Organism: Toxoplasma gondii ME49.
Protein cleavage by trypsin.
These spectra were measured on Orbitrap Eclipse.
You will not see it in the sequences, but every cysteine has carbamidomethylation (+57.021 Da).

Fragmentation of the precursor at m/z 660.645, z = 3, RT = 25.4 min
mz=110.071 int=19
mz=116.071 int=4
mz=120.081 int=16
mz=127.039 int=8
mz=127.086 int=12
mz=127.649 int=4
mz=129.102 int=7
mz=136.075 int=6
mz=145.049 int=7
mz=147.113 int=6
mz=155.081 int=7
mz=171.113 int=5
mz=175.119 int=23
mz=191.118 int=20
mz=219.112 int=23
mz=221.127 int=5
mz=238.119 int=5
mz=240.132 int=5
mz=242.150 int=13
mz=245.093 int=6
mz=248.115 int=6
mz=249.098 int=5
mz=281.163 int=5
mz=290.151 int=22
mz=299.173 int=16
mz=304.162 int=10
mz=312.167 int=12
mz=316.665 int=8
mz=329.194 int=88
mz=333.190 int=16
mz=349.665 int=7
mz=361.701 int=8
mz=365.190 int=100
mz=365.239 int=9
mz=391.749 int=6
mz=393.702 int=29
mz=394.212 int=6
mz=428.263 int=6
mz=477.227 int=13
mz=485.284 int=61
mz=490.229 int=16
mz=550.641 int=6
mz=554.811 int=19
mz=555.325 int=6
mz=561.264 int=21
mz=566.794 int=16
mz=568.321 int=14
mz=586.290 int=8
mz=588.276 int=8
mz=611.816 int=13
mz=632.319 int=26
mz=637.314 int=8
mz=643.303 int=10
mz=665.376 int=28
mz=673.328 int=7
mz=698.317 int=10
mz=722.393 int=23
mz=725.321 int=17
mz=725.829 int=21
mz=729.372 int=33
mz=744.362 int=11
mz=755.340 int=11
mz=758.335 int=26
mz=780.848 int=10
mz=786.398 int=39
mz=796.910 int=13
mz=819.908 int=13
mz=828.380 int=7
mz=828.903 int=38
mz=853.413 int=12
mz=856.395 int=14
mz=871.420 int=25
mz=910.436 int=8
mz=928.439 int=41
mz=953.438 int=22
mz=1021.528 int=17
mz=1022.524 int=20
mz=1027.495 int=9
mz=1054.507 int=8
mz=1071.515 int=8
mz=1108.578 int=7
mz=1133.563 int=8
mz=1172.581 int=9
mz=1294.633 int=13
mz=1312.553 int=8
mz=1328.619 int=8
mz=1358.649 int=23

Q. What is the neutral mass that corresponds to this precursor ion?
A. It comes to 1978.913 Da, via (m/z − 1.00728) × 3.

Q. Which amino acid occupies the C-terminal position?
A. That is arginine (R).

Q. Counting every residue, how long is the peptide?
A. 18 amino acid residues.

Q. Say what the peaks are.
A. 175.119 = y(1) +R; 304.162 = y(2) +E; 490.229 = y(4) +GE; 561.264 = y(5) +A; 698.317 = y(6) +H; 349.665 = y(6)++; 755.340 = y(7) +G; 856.395 = y(8) +T; 953.438 = y(9) +P; 477.227 = y(9)++; 1054.507 = y(10) +T; 1312.553 = y(12) +EE; 725.321 = y(13)++ +H; 219.112 = b(2) +AF; 290.151 = b(3) +A; 1027.495 = b(9); 780.848 = y(14)-NH3++; 191.118 = a(2); 110.071 = immonium H; 120.081 = immonium F; 725.829 = y(13)++ isotope

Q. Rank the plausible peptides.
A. AFALQHEETPTGHAGEER, almost certain

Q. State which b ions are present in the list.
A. b2, b3 and b9.

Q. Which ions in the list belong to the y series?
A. y1, y2, y4, y5, y6, y7, y8, y9, y10, y12 and y13.

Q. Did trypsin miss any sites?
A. Missed sites: 0.